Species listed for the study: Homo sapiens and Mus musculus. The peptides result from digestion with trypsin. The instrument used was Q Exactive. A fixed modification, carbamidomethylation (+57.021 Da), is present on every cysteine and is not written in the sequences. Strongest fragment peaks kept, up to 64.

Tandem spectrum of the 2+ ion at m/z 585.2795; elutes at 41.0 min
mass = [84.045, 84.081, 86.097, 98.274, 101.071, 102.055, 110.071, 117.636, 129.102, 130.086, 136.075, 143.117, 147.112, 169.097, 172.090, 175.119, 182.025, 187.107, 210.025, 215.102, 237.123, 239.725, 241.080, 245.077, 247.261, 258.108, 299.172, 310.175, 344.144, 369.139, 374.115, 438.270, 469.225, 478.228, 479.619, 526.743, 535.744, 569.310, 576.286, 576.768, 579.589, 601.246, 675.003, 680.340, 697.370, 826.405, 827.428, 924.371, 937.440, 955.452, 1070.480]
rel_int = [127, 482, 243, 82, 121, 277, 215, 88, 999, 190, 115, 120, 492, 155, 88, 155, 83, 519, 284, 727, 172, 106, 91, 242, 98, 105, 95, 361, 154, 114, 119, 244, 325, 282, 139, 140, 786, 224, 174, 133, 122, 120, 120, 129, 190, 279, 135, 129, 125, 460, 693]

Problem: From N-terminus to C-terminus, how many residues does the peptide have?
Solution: 9 residues.

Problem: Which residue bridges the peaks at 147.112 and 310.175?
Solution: The gap amounts to 163.063; the matching residue is tyrosine (Y) at residue mass 163.063.

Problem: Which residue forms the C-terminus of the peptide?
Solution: The residue is lysine (K).

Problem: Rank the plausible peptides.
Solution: VDEEQMKYK, probability 0.99

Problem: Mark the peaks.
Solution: y1 (147.112), y2 (310.175), y3 (438.270), y4 (569.310), y5 (697.370), y6 (826.405), y7 (955.452), y7^2 (478.228), y8 (1070.480), y8^2 (535.744), b2 (215.102), b3 (344.144), b5 (601.246), y1-H2O (129.102), y1-NH3 (130.086), y5-NH3 (680.340), y7-H2O (937.440), y7-H2O^2 (469.225), y8-H2O^2 (526.743), a2 (187.107), prec-NH3^2 (576.768), int. DE (245.077), int. EQ (258.108), int. DEE (374.115), immonium E-H2O (84.045), immonium K-NH3 (84.081), immonium Q (101.071), immonium E (102.055), immonium Y (136.075)

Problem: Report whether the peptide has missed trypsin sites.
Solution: Missed sites: 1, after K7.

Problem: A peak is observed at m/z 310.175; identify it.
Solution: m/z 310.175: y2, the last 2 residues (YK), charge 1+.